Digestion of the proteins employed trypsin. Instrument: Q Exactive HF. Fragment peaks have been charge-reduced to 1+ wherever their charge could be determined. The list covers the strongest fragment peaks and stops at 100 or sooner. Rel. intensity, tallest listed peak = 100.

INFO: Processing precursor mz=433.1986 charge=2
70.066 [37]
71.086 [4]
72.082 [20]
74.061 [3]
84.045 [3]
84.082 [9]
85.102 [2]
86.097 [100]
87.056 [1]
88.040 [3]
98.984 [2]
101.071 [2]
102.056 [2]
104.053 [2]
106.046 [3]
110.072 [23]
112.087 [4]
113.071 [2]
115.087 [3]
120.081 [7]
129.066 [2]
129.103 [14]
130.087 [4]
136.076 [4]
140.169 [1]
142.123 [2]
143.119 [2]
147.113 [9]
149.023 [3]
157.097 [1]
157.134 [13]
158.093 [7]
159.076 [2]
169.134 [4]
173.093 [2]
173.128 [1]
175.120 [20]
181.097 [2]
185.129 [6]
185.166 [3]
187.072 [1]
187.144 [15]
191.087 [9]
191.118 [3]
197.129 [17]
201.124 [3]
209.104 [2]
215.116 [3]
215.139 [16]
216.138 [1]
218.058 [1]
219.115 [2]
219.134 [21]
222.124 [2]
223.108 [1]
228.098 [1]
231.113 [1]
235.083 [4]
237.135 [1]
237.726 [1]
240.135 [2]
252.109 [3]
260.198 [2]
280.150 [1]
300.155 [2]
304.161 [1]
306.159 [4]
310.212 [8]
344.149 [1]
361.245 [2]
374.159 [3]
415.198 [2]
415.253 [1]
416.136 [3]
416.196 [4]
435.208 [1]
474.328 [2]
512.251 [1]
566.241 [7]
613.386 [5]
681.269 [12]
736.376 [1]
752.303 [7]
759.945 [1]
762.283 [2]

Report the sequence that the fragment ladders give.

Charge 2+ and m/z 433.1986 put the neutral mass of the precursor at 864.383 Da.

y ladder, read from the C-terminal end, beginning with water plus a proton (19.018):
y1 175.120: +156.102 = R
y2 306.159: +131.039 = M
y3 435.208: +129.049 = E
y4 566.241: +131.033 = M
y5 681.269: +115.028 = D
y6 752.303: +71.034 = A
Last y ion to MH+: 113.09 = L/I

b series, N-terminal residue first, counted from a proton (1.007):
b2 185.129: +184.122 = a gap that fits A + L/I (order open)
b3 300.155: +115.026 = D

The peptide matched here is LADMEMR; its mass is calculated as 864.383 Da. The ladders do not distinguish L from I.

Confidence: 99%
Annotated peaks:
84.05 Imm-E-H2O
86.10 Imm-L/I
88.04 Imm-D
102.06 Imm-E
104.05 Imm-M
112.09 Imm-R-NH3
157.13 a2
158.09 y1-NH3
175.12 y1
185.13 b2
300.16 b3
306.16 y2
435.21 y3
566.24 y4
681.27 y5
752.30 y6